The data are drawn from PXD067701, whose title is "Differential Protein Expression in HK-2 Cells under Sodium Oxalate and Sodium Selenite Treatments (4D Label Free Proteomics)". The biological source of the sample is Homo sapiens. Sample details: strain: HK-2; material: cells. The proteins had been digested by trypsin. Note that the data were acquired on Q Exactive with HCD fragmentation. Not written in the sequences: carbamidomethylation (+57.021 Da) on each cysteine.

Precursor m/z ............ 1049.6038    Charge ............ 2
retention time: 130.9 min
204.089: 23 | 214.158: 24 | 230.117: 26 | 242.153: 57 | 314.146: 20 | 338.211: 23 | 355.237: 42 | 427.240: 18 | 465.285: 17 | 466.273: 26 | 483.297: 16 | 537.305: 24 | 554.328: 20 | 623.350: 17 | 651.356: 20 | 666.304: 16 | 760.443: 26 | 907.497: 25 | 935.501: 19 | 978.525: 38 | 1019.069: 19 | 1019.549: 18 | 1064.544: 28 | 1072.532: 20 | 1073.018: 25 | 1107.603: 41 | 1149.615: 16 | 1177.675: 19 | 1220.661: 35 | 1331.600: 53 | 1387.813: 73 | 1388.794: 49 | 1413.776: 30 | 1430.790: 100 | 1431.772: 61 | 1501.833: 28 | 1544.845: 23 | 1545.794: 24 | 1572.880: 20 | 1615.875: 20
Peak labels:
mz,ion
760.44,y7+
907.50,y8+
978.53,y9+
1220.66,y11+
1430.79,y13+
1544.85,y14+
1615.88,y15+
242.15,b2+
355.24,b3+
483.30,b4+
554.33,b5+
1413.78,y13-NH3+
338.21,b3-NH3+
465.29,b4-H2O+
466.27,b4-NH3+
537.31,b5-NH3+
651.36,b6-NH3+
214.16,a2+
314.15,internal QAN
Top candidate: QLLQANPILEAFGNAK[+43.0058]TVK
Chance of being right: 0.50
Lower-ranked matches: QLLQANPILEAFGNAKTVK[+43.0058] 0.40; another sequence or form 0.10
Localization is not certain.